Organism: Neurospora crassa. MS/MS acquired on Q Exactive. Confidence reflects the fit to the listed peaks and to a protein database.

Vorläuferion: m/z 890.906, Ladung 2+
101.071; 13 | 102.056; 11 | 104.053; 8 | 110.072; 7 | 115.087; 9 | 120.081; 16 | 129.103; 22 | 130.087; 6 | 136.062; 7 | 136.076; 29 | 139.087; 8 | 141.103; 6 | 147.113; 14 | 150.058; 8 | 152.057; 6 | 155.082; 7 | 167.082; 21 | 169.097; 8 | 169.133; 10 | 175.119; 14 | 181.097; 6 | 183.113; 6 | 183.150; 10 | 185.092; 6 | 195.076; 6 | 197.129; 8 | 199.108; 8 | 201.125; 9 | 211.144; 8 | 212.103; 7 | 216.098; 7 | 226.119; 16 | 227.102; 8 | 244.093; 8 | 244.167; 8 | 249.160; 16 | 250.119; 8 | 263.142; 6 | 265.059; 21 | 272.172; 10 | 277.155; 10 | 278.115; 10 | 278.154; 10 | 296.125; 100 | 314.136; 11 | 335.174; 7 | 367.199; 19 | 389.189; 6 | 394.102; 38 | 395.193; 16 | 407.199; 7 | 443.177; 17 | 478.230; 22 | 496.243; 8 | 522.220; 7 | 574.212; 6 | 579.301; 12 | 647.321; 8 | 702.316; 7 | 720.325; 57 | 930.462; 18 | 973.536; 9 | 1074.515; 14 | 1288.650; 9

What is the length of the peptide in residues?
Peptide length = 16 residues.

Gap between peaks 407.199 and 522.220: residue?
Between the peaks lies a gap of 115.021, matching aspartate (D), for which the residue mass is 115.027.

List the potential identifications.
S[Phospho]PEVTLGSPLPTDEMK [0.99]

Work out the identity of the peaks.
102.056: immonium E; 104.053: immonium M; 129.103: y1-H2O; 130.087: y1-NH3; 147.113: y1; 167.082: b2-H3PO4; 181.097: internal-PT-H2O; 183.113: internal-VT-H2O; 183.150: internal-PL-CO; 185.092: internal-SP; 199.108: internal-PT; 201.125: internal-VT; 211.144: internal-PL; 227.102: internal-PE; 265.059: b2; 278.154: y2; 296.125: b3-H3PO4; 314.136: internal-PTD; 389.189: y3-H2O; 394.102: b3; 395.193: b4-H3PO4; 407.199: y3; 443.177: internal-PTDE; 496.243: b5-H3PO4; 522.220: y4; 574.212: internal-PTDEM; 702.316: y6-H2O; 720.325: y6; 930.462: y8; 1074.515: y10; 1288.650: y12

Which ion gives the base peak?
For m/z 296.125, the assignment is b3-H3PO4: the first 3 residues (SPE), charge 1+ after loss of phosphoric acid.

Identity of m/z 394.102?
The peak at m/z 394.102 is b3: the first 3 residues (SPE), charge 1+.